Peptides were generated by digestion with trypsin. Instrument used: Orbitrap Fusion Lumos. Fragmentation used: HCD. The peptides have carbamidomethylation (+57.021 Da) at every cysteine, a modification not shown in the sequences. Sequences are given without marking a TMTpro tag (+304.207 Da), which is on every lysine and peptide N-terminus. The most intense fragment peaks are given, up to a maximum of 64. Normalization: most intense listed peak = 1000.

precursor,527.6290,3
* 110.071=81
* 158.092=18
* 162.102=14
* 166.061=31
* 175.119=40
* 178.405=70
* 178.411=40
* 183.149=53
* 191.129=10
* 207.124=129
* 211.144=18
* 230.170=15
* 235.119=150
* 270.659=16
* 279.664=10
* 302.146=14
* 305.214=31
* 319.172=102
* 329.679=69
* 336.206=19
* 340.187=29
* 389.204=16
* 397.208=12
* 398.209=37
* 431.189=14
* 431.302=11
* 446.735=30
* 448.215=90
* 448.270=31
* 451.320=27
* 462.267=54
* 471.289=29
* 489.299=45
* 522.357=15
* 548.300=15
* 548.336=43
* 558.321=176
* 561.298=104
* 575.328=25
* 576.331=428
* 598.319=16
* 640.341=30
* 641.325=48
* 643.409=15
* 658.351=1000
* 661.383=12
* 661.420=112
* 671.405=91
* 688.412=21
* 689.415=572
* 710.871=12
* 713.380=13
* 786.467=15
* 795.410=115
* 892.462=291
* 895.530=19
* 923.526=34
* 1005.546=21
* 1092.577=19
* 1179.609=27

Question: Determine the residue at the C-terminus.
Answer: That is arginine (R).

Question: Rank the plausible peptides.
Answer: PSSLPHPLEGSR
Posterior probability: 99%

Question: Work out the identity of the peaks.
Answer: y1 +R at 175.119, y3 +GS at 319.172, y4 +E at 448.215, y5 +L at 561.298, y6 +P at 658.351, y6(2+) at 329.679, y7 +H at 795.410, y7(2+) at 398.209, y8 +P at 892.462, y8(2+) at 446.735, y9 +L at 1005.546, y10 +S at 1092.577, y11 +S at 1179.609, b2 +PS at 489.299, b3 +S at 576.331, b4 +L at 689.415, b5 +P at 786.467, b6 +H at 923.526, b6(2+) at 462.267, y1-NH3 at 158.092, y3-NH3 at 302.146, y4-NH3 at 431.189, y6-H2O at 640.341, y6-NH3 at 641.325, y7-H2O(2+) at 389.204, b2-H2O at 471.289, b3-H2O at 558.321, b4-H2O at 671.405, a3 at 548.336, a4 at 661.420, a6 at 895.530, internal-LP-CO at 183.149, internal-PH-CO at 207.124, internal-LP at 211.144, internal-PH at 235.119, internal-PLE at 340.187, internal-PLEG at 397.208, imm. H at 110.071, whole tag at 305.214

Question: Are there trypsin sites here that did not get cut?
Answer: No, none.

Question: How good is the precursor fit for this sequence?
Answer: Theoretical m/z 527.6287; mass error +0.6 ppm.

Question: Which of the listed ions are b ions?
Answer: b2, b3, b4, b5 and b6.

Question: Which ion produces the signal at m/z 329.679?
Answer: Peak at m/z 329.679, assigned y6(2+): the last 6 residues (PLEGSR), charge 2+.